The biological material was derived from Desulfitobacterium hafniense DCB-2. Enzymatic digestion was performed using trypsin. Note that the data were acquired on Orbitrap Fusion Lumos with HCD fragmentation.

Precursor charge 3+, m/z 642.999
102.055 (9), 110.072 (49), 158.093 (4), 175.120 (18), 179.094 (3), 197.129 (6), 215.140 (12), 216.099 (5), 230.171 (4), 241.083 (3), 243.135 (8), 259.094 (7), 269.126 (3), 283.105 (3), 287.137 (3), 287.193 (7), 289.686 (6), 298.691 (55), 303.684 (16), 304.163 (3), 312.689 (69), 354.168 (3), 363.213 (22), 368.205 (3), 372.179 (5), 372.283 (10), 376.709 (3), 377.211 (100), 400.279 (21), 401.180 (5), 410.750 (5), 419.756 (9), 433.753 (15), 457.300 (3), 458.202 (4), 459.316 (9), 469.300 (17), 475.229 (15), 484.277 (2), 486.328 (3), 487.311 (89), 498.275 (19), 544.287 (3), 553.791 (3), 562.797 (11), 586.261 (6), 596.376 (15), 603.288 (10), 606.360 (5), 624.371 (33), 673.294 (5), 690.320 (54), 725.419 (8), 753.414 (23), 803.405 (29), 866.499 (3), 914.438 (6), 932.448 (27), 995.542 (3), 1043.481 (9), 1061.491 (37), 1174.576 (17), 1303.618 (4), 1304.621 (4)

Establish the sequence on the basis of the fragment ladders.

With a charge of 3+, the precursor at m/z 642.999 amounts to 1925.975 Da as a neutral molecule.

y series, read from the C-terminus, beginning at water plus a proton (19.018):
y1 175.120: +156.102 = R
y2 304.163: +129.043 = E
y4 475.229: +171.066 = a gap that could be G + N
y5 603.288: +128.059 = Q
y6 690.320: +87.032 = S
y7 803.405: +113.085 = L/I
y8 932.448: +129.043 = E
y9 1061.491: +129.043 = E
y10 1174.576: +113.085 = L/I
y11 1303.618: +129.042 = E
The whole peptide (MH+) lies 623.36 above the last y ion, matching an open gap

In the b series, reading runs from the N-terminus and begins at a proton (1.007):
b1 287.193: +286.186 = G with the terminal +229.16
b2 400.279: +113.086 = L/I
b3 487.311: +87.032 = S
b4 624.371: +137.060 = H
b5 753.414: +129.043 = E
b6 866.499: +113.085 = L/I
b7 995.542: +129.043 = E

So far the sequence reads [+229.1629]-GLSHELEELSQ[171.066]ER, with masses in place of the unread parts. L stands for leucine or isoleucine, which have the same mass.

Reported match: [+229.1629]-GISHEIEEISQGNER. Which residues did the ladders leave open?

171.066 Da is GN, whose residues add up to 171.064.
The whole peptide comes to 1925.965 Da, against 1925.975 measured.

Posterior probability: 0.99
Peaks accounted for:
* 102.055 = imm E
* 110.072 = imm H
* 158.093 = y1-NH3
* 175.120 = y1
* 215.140 = internal EI-CO
* 216.099 = internal SQ
* 230.171 = cleaved tag
* 241.083 = internal EE-H2O
* 243.135 = internal EI
* 259.094 = internal EE
* 287.137 = y2-NH3
* 287.193 = b1
* 303.684 = b4-H2O 2+
* 304.163 = y2
* 312.689 = b4 2+
* 354.168 = internal EIE-H2O
* 368.205 = b5-H2O 2+
* 372.179 = internal EIE
* 372.283 = a2
* 377.211 = b5 2+
* 400.279 = b2
* 401.180 = y3-NH3
* 433.753 = b6 2+
* 458.202 = y4-NH3
* 459.316 = a3
* 469.300 = b3-H2O
* 475.229 = y4
* 487.311 = b3
* 498.275 = b7 2+
* 553.791 = b8-H2O 2+
* 562.797 = b8 2+
* 586.261 = y5-NH3
* 596.376 = a4
* 603.288 = y5
* 606.360 = b4-H2O
* 624.371 = b4
* 673.294 = y6-NH3
* 690.320 = y6
* 725.419 = a5
* 753.414 = b5
* 803.405 = y7
* 866.499 = b6
* 914.438 = y8-H2O
* 932.448 = y8
* 995.542 = b7
* 1043.481 = y9-H2O
* 1061.491 = y9
* 1174.576 = y10
* 1303.618 = y11
* 1304.621 = y11 isotope